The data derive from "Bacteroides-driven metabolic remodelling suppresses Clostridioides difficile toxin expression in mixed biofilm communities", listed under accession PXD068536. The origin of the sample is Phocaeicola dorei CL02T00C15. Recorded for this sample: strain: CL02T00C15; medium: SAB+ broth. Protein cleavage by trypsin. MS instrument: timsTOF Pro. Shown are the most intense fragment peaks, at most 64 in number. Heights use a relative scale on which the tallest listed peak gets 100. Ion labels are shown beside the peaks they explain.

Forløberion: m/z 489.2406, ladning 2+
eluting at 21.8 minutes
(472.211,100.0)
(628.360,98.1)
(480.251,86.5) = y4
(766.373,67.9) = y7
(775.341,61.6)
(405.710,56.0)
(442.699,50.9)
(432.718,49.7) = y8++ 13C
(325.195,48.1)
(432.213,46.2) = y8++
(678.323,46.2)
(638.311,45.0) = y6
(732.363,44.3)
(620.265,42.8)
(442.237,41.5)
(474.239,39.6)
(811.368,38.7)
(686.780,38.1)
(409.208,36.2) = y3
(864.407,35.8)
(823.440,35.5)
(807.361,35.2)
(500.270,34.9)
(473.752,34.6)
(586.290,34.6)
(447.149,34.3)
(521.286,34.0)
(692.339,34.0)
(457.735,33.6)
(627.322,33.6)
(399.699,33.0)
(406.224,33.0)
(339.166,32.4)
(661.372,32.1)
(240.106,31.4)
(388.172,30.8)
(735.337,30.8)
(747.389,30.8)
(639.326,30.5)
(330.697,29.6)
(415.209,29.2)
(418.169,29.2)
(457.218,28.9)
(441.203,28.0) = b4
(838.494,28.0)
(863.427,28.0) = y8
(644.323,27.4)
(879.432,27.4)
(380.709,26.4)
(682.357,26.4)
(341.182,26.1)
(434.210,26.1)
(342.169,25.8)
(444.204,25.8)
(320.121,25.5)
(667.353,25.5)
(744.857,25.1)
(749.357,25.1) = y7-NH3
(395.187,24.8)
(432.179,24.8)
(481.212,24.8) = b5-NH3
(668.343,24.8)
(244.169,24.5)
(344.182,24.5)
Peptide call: NPQTGAFDK
Confidence: 0.99
PTMs: none | Share of listed intensity explained: 18% | Cleavages seen: 6 of 8 | Observed mass: 976.467 Da | Residues whose order the peaks leave open: F7-K9